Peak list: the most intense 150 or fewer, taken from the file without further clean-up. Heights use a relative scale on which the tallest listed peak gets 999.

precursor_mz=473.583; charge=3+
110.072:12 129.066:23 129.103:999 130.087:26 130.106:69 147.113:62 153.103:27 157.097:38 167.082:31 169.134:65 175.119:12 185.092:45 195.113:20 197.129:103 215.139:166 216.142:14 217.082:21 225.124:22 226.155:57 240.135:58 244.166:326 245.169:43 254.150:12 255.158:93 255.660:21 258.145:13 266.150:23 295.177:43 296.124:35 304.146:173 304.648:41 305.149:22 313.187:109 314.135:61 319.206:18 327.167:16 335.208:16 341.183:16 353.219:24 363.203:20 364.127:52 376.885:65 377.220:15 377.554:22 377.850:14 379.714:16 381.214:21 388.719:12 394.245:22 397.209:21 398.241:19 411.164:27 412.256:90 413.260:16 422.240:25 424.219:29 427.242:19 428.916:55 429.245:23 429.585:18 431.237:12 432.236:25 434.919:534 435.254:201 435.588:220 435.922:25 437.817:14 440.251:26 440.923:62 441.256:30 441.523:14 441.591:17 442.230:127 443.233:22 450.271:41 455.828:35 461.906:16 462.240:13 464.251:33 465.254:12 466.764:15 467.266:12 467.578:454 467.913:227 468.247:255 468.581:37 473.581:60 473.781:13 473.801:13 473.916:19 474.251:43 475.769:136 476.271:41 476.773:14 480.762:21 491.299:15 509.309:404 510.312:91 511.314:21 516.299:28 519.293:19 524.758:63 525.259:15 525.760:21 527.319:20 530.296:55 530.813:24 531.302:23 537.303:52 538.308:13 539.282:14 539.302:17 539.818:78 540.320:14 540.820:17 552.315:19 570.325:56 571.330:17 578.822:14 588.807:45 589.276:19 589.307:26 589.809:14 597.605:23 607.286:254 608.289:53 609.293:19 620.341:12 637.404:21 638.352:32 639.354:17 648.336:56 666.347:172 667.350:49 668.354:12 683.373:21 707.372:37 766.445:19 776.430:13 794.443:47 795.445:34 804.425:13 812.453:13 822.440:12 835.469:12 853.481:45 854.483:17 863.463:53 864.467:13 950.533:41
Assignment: EIKPSEKPVS[Phospho]PK (99%)
Modified residues: phosphorylation on S10
Monoisotopic mass: 1417.7218 Da
Explained intensity: 71%
Source protein: Rho guanine nucleotide exchange factor 7 (Arhgef7, Q9ES28)
Precursor neutral mass: 1417.727 Da
Order not fixed by the main ion series: E1-I2, P4-K7, P8-V9
Ions assigned:
ion	m/z
y1-H2O	129.103
precursor-H2O³⁺	467.578
y5-H3PO4	509.309
y2	244.166
precursor-H2O³⁺ 2nd isotope	468.247
y5	607.286
precursor-H2O³⁺ isotope	467.913
y5²⁺	304.146
b6-H2O	666.347
a2	215.139
y9-H3PO4²⁺	475.769
int(KPSE)	442.230
y3-H3PO4	313.187
int(PV)	197.129
y5-H3PO4²⁺	255.158
y5-H3PO4 isotope	510.312
y4-H3PO4	412.256
y10-H3PO4²⁺	539.818
y1-H2O isotope	130.106
int(PV-CO)	169.134
y9²⁺	524.758
y1	147.113
precursor-H3PO4³⁺	440.923
int(PSE)	314.135
precursor³⁺	473.581
int(EK-H2O)	240.135
y2-H2O	226.155
y5 isotope	608.289
int(PVS[Phospho])	364.127
b5-H2O	537.303
b6-H2O isotope	667.350
b7-H2O	794.443
y8-H3PO4	853.481
int(PS)	185.092
y10²⁺	588.807
y2 isotope	245.169
b4-H2O	450.271
y9-H3PO4	950.533
y9-H3PO4²⁺ isotope	476.271
y5²⁺ isotope	304.648
y3-H3PO4²⁺	157.097
precursor-H2O³⁺ 3rd isotope	468.581
int(PSE-H2O)	296.124
b7-H2O isotope	795.445
int(PSEKPV)	638.352
int(PS-H2O)	167.082
precursor-H3PO4³⁺ isotope	441.256
y3	411.164
y1-NH3	130.087
y10²⁺ isotope	589.307
b3-H2O	353.219
y5²⁺ 2nd isotope	305.149
b2-H2O	225.124
int(KPSE) isotope	443.233
int(SE)	217.082
y5-H3PO4 2nd isotope	511.314
y5-H3PO4²⁺ isotope	255.660
y6-H3PO4	637.404
y8-H3PO4²⁺	427.242
y5-H2O	589.276
y7-H3PO4	766.445
y5 2nd isotope	609.293
precursor³⁺ isotope	473.916
y6-H3PO4²⁺	319.206
precursor-H3PO4³⁺ 2nd isotope	441.591
y10-H3PO4²⁺ 2nd isotope	540.820
int(PSEKPV) isotope	639.354
b10-H3PO4²⁺	539.302
y8-H3PO4 isotope	854.483
y4-H3PO4 isotope	413.260
y9²⁺ isotope	525.259
y9-H3PO4²⁺ 2nd isotope	476.773
a2 isotope	216.142
y10²⁺ 2nd isotope	589.809
y10-H3PO4²⁺ isotope	540.320
int(PSEKP)	539.282
b7	812.453
b5-H2O isotope	538.308
int(EK)	258.145
b6-H2O 2nd isotope	668.354

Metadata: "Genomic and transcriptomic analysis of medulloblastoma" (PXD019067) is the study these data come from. Species: Mus musculus. Conditions of this sample: material: cerebellar neural progenitor cells (primary culture); extract: phosphopeptides. Proteins were digested with trypsin. Instrument = LTQ Orbitrap Elite.